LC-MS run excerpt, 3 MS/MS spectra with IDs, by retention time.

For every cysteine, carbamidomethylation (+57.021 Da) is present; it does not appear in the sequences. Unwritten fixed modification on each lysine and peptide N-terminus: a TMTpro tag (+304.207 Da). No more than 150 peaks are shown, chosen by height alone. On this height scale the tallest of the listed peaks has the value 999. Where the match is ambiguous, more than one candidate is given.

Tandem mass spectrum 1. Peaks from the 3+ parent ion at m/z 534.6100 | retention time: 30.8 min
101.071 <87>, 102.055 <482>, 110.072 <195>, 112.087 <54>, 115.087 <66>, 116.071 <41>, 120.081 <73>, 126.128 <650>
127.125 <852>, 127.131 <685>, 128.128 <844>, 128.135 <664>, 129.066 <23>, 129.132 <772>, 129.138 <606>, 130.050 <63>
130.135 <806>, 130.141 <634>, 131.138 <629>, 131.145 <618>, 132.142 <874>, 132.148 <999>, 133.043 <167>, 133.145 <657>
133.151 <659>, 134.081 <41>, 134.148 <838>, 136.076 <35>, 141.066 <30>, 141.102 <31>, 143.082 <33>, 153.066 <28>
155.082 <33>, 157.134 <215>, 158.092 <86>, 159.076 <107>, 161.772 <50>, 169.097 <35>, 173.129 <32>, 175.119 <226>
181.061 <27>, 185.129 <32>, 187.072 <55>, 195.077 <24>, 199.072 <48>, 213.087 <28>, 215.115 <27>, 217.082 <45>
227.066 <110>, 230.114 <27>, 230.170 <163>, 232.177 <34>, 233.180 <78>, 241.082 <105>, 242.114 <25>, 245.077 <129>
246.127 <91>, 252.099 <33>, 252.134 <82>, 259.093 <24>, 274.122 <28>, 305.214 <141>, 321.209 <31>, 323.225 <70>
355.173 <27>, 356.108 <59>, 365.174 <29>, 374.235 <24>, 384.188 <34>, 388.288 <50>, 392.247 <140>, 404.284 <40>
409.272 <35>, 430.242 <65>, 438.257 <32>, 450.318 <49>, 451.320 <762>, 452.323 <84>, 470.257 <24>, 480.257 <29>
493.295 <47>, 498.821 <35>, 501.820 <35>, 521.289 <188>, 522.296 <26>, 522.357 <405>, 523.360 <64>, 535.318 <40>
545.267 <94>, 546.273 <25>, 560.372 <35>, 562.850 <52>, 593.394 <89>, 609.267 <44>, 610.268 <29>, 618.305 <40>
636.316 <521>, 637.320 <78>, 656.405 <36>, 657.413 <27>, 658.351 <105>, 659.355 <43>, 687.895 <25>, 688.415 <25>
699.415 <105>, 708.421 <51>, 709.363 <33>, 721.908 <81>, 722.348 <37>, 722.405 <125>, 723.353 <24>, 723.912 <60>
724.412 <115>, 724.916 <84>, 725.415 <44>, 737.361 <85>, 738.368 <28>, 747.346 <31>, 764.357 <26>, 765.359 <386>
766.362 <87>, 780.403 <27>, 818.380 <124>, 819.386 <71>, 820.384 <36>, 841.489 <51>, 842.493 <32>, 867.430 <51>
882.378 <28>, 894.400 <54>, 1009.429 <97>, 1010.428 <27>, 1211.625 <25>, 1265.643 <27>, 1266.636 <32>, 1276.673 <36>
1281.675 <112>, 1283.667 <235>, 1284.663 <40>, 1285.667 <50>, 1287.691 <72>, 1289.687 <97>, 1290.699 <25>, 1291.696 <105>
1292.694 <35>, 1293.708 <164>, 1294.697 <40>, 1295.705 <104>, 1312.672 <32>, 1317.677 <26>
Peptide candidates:
- SEDEEDAAK - 0.99
Chemical formula: C54[13C]14H110N12[15N]4O27; Monoisotopic mass: 1600.8077 Da; Matched intensity: 70%; Measured neutral mass: 1600.808 Da
What each peak is:
imm E	102.055
reporter ion	126.128
reporter ion	127.125
reporter ion	127.131
reporter ion	128.128
reporter ion	128.135
reporter ion	129.132
reporter ion	129.138
reporter ion	130.135
reporter ion	130.141
reporter ion	131.138
reporter ion	131.145
reporter ion	132.142
reporter ion	132.148
reporter ion	133.145
reporter ion	133.151
reporter ion	134.148
tag ion	305.214
b(1)	392.247
y(1)	451.320
y(1) isotope	452.323
a(2)	493.295
b(2)	521.289
b(2) isotope	522.296
y(2)	522.357
y(2) isotope	523.360
y(3)	593.394
b(3)-H2O	618.305
b(3)	636.316
b(3) isotope	637.320
y(4)	708.421
a(4)	737.361
a(4) isotope	738.368
b(4)-H2O	747.346
b(4)	765.359
b(4) isotope	766.362
b(5)	894.400
b(6)	1009.429
b(6) isotope	1010.428

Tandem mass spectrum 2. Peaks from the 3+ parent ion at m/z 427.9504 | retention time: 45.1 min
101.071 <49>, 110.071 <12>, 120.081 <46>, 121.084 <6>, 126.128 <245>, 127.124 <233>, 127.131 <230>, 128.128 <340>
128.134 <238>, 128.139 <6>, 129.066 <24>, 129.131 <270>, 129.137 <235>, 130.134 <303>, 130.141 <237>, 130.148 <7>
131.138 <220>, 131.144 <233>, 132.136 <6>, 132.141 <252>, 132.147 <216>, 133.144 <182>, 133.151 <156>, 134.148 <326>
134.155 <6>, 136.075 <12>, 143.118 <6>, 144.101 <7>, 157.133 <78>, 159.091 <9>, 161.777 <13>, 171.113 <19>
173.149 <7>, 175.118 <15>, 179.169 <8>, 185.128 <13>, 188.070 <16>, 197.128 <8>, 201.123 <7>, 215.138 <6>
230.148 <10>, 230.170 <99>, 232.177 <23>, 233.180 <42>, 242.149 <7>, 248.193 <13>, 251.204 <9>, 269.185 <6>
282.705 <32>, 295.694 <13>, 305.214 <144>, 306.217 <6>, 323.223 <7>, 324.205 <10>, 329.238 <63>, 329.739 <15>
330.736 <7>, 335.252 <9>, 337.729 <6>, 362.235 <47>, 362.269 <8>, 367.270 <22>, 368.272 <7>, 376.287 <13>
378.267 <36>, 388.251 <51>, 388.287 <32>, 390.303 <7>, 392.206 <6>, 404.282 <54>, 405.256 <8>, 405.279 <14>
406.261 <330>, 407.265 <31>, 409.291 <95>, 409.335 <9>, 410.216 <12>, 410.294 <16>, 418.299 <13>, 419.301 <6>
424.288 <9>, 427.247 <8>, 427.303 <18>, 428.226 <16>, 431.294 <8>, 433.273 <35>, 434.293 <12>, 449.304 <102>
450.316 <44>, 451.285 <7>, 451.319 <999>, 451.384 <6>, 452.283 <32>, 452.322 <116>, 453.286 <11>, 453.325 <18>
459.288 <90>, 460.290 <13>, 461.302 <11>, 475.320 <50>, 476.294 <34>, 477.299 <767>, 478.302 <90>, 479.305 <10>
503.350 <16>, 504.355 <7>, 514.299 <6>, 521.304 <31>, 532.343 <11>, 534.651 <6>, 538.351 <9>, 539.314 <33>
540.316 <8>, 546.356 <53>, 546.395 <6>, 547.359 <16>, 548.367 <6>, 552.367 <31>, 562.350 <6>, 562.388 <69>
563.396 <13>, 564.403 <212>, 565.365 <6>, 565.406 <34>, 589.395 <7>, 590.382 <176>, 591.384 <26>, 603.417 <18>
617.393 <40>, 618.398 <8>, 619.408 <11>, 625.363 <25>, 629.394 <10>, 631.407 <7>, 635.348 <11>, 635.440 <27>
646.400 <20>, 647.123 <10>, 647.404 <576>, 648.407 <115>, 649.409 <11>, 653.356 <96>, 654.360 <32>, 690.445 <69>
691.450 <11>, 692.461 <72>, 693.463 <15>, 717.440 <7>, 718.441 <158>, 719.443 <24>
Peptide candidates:
- TAIGALK - 0.99
Chemical formula: C46[13C]14H106N10[15N]4O15; Monoisotopic mass: 1280.8313 Da; Matched intensity: 83%; Measured neutral mass: 1280.829 Da
What each peak is:
internal-GA-CO	101.071
reporter ion	126.128
reporter ion	127.124
reporter ion	127.131
reporter ion	128.128
reporter ion	128.134
reporter ion	128.139
internal-GA	129.066
reporter ion	129.131
reporter ion	129.137
reporter ion	130.134
reporter ion	130.141
reporter ion	130.148
reporter ion	131.138
reporter ion	131.144
reporter ion	132.136
reporter ion	132.141
reporter ion	132.147
reporter ion	133.144
reporter ion	133.151
reporter ion	134.148
reporter ion	134.155
internal-IG-CO	143.118
internal-AI-CO	157.133
internal-IG	171.113
internal-AI	185.128
internal-AIG	242.149
y(5)+++	269.185
y(2)++	282.705
tag ion	305.214
tag ion isotope	306.217
a(1)	378.267
b(1)	406.261
b(1) isotope	407.265
y(1)-NH3	434.293
a(2)	449.304
y(1)	451.319
y(1) isotope	452.322
y(1) 2nd isotope	453.325
b(2)-H2O	459.288
b(2)-H2O isotope	460.290
b(2)	477.299
b(2) isotope	478.302
b(2) 2nd isotope	479.305
y(2)-H2O	546.395
a(3)	562.388
a(3) isotope	563.396
y(2)	564.403
y(2) isotope	565.406
b(3)	590.382
b(3) isotope	591.384
a(4)	619.408
b(4)-H2O	629.394
y(3)	635.440
b(4)	647.404
b(4) isotope	648.407
b(4) 2nd isotope	649.409
a(5)	690.445
a(5) isotope	691.450
y(4)	692.461
y(4) isotope	693.463
b(5)	718.441
b(5) isotope	719.443

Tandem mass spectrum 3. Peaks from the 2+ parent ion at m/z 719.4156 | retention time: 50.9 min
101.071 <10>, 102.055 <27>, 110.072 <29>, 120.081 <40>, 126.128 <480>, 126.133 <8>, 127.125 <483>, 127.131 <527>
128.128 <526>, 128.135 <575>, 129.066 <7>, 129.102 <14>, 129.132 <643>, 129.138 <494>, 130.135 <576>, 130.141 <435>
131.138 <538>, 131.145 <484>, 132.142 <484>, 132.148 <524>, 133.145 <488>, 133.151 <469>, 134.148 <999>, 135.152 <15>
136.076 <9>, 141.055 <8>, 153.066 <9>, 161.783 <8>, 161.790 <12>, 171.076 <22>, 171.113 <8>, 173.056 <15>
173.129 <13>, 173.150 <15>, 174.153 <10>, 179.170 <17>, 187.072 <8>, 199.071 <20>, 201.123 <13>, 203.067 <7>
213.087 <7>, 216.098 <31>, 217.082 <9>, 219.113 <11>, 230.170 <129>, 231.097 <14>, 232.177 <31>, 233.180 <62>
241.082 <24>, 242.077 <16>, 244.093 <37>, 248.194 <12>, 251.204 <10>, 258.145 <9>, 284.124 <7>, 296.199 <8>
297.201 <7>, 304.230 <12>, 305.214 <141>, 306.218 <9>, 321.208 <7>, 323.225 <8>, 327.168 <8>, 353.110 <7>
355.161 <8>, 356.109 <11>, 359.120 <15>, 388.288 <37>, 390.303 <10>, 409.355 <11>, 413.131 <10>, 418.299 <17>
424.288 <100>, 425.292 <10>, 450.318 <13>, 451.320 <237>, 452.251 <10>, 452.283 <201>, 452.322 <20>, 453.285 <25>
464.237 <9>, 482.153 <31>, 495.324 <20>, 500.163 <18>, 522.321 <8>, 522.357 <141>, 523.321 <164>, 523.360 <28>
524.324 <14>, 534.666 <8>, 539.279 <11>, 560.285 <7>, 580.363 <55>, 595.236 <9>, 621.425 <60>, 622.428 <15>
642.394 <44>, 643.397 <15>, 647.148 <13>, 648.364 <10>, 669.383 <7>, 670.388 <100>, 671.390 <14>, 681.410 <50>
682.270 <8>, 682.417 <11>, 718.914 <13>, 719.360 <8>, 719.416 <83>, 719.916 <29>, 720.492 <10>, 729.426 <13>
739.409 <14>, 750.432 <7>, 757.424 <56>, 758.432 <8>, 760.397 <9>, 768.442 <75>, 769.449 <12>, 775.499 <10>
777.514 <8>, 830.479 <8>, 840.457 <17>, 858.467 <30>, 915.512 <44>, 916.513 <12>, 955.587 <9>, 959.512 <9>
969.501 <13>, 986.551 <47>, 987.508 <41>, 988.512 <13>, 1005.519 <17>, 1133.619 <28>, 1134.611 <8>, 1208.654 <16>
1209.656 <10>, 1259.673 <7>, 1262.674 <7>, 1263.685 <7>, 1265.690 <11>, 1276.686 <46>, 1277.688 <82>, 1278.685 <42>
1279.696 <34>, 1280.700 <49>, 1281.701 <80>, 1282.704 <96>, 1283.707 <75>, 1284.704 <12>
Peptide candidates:
- FAFSTEK - 0.99
Chemical formula: C55[13C]14H106N10[15N]4O18; Monoisotopic mass: 1436.8161 Da; Matched intensity: 85%; Measured neutral mass: 1436.817 Da
What each peak is:
imm E	102.055
imm F	120.081
reporter ion	126.128
reporter ion	126.133
reporter ion	127.125
reporter ion	127.131
reporter ion	128.128
reporter ion	128.135
reporter ion	129.132
reporter ion	129.138
reporter ion	130.135
reporter ion	130.141
reporter ion	131.138
reporter ion	131.145
reporter ion	132.142
reporter ion	132.148
reporter ion	133.145
reporter ion	133.151
reporter ion	134.148
reporter ion	135.152
internal-TE-H2O	213.087
internal-AF	219.113
internal-TE	231.097
tag ion	305.214
tag ion isotope	306.218
a(1)	424.288
a(1) isotope	425.292
y(1)	451.320
b(1)	452.283
y(1) isotope	452.322
b(1) isotope	453.285
a(2)	495.324
b(2)	523.321
b(2) isotope	524.324
y(2)	580.363
a(3)	642.394
a(3) isotope	643.397
b(3)	670.388
b(3) isotope	671.390
y(3)	681.410
y(3) isotope	682.417
parent++	719.416
parent++ isotope	719.916
a(4)	729.426
b(4)-H2O	739.409
y(4)-H2O	750.432
b(4)	757.424
b(4) isotope	758.432
y(4)	768.442
y(4) isotope	769.449
a(5)	830.479
b(5)-H2O	840.457
b(5)	858.467
y(5)	915.512
y(5) isotope	916.513
a(6)	959.512
b(6)-H2O	969.501
y(6)	986.551
b(6)	987.508
b(6) isotope	988.512

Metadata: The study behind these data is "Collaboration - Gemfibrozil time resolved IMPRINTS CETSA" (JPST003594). The specimen is from Homo sapiens. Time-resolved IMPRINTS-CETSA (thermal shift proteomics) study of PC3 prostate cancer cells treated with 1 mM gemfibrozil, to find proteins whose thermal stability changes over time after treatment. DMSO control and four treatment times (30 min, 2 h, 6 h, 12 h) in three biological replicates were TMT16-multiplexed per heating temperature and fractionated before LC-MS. PC3 cells treated with gemfibrozil or DMSO, heat-challenged at several temperatures, soluble proteins digested, TMT16 labelled and pooled per temperature, fractionated offline, analysed on a Q Exactive. Sample details: strain: PC3; fraction: 17. Enzymatic digestion was performed using trypsin. Precursors were fragmented using HCD; instrument: Q Exactive.